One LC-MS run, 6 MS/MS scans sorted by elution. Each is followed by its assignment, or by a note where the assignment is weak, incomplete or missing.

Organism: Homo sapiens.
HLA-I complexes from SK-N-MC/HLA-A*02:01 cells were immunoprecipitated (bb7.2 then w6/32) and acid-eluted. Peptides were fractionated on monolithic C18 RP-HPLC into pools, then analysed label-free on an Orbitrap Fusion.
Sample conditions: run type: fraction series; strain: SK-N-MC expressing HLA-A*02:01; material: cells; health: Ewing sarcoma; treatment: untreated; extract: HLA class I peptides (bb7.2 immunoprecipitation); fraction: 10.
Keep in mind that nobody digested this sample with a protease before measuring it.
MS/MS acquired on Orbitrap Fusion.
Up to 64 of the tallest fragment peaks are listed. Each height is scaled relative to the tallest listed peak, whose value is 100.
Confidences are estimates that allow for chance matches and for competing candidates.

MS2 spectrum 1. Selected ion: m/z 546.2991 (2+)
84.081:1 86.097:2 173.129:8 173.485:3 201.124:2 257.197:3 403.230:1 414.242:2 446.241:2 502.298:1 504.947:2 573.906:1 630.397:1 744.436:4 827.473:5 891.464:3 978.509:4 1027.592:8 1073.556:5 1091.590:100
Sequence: SIM[Oxidation]NKVRDI - 0.98
Labelled peaks:
84.081 1 immonium K-NH3
86.097 2 immonium L/I
173.129 8 a2
173.485 3 unknown
201.124 2 b2
257.197 3 unknown
403.230 1 y3
414.242 2 y7-CH4SO++
446.241 2 y7++
502.298 1 y4
504.947 2 unknown
573.906 1 unknown
630.397 1 y5
744.436 4 y6
827.473 5 y7-CH4SO
891.464 3 y7
978.509 4 unknown
1027.592 8 unknown
1073.556 5 unknown
1091.590 100 p

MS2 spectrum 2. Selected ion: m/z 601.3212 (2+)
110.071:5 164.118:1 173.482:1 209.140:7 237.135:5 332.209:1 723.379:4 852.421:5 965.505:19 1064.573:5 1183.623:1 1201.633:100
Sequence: HVLESGGFRSL - 0.90
Labelled peaks:
110.071 5 immonium H
164.118 1 unknown
173.482 1 unknown
209.140 7 a2
237.135 5 b2
332.209 1 b3-H2O
723.379 4 y7
852.421 5 y8
965.505 19 y9
1064.573 5 y10
1183.623 1 unknown
1201.633 100 p

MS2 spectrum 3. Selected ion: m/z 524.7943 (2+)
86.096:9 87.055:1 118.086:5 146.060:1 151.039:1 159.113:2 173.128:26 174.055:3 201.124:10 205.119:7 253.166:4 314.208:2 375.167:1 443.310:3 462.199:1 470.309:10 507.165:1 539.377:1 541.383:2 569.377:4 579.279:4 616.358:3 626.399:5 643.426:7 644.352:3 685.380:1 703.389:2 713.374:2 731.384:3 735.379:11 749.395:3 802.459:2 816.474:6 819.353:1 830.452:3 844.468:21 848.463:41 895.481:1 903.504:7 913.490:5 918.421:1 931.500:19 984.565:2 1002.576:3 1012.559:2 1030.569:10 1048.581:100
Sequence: SLVIRGASM[Oxidation]V - 0.55; or SLVIRGAM[Oxidation]SV - 0.30; or something else - 0.15
Two adjacent residues could be the other way round.
Labelled peaks under the best match:
86.096 9 immonium L/I
87.055 1 unknown
118.086 5 y1
146.060 1 unknown
151.039 1 unknown
159.113 2 unknown
173.128 26 a2
174.055 3 unknown
201.124 10 b2
205.119 7 unknown
253.166 4 unknown
314.208 2 unknown
375.167 1 unknown
443.310 3 unknown
462.199 1 y5-H2O
470.309 10 unknown
507.165 1 unknown
539.377 1 unknown
541.383 2 a5
569.377 4 b5
579.279 4 unknown
616.358 3 unknown
626.399 5 b6
643.426 7 unknown
644.352 3 unknown
685.380 1 unknown
703.389 2 unknown
713.374 2 unknown
731.384 3 y7-H2O
735.379 11 unknown
749.395 3 y7
802.459 2 unknown
816.474 6 unknown
819.353 1 unknown
830.452 3 y8-H2O
844.468 21 unknown
848.463 41 y8
895.481 1 unknown
903.504 7 a9
913.490 5 b9-H2O
918.421 1 unknown
931.500 19 b9
984.565 2 unknown
1002.576 3 unknown
1012.559 2 unknown
1030.569 10 unknown
1048.581 100 p

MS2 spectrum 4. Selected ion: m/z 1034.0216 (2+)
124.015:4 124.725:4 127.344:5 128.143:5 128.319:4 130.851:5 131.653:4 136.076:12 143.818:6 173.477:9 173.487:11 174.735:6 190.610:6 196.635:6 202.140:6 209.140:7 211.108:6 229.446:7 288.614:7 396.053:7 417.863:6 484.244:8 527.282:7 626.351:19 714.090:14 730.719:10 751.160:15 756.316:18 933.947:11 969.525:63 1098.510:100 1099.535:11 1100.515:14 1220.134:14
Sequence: unidentified

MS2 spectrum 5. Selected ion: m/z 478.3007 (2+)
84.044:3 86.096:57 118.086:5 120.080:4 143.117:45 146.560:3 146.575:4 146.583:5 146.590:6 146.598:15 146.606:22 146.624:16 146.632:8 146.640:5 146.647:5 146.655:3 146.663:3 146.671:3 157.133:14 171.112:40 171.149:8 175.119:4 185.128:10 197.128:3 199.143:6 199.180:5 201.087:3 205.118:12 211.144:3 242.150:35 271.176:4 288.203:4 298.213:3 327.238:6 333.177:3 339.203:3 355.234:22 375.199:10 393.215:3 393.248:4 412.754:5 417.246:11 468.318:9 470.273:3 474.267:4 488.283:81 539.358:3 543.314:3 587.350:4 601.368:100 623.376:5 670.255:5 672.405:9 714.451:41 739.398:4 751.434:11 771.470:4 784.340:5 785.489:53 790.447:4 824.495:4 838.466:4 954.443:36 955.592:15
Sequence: GLALIAERL - 0.98
Labelled peaks:
84.044 3 immonium E-H2O
86.096 57 immonium L/I
118.086 5 unknown
120.080 4 unknown
143.117 45 a2
146.560 3 unknown
146.575 4 unknown
146.583 5 unknown
146.590 6 unknown
146.598 15 unknown
146.606 22 unknown
146.624 16 unknown
146.632 8 unknown
146.640 5 unknown
146.647 5 unknown
146.655 3 unknown
146.663 3 unknown
146.671 3 unknown
157.133 14 internal LA-CO
171.112 40 b2
171.149 8 unknown
175.119 4 unknown
185.128 10 internal LA
197.128 3 unknown
199.143 6 unknown
199.180 5 unknown
201.087 3 internal AE
205.118 12 unknown
211.144 3 unknown
242.150 35 b3
271.176 4 y2-NH3
288.203 4 y2
298.213 3 unknown
327.238 6 a4
333.177 3 unknown
339.203 3 unknown
355.234 22 b4
375.199 10 unknown
393.215 3 unknown
393.248 4 y7++
412.754 5 b8++
417.246 11 y3
468.318 9 b5
470.273 3 y4-H2O
474.267 4 unknown
488.283 81 y4
539.358 3 b6
543.314 3 unknown
587.350 4 unknown
601.368 100 y5
623.376 5 unknown
670.255 5 unknown
672.405 9 unknown
714.451 41 y6
739.398 4 unknown
751.434 11 unknown
771.470 4 unknown
784.340 5 unknown
785.489 53 y7
790.447 4 unknown
824.495 4 b8
838.466 4 unknown
954.443 36 unknown
955.592 15 p
Likely co-fragmented peptide: VVVDPIQSV (2+, m/z 478.28): y1 at 118.086, b2 at 199.143, y2 at 205.118, b3 at 298.213, y3 at 333.177, y5 at 543.314, b6 at 623.376, b7 at 751.434, b8 at 838.466

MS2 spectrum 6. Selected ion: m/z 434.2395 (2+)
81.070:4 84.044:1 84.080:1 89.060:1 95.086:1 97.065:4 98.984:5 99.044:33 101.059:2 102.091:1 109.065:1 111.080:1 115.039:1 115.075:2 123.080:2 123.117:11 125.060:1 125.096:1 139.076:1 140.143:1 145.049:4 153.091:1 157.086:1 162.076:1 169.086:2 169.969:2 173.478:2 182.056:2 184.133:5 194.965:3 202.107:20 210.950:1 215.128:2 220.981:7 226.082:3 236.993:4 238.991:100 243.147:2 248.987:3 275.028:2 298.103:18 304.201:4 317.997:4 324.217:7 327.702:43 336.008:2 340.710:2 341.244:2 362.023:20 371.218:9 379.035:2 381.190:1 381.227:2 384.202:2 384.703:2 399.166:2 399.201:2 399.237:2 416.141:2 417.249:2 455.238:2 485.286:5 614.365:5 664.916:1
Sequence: none found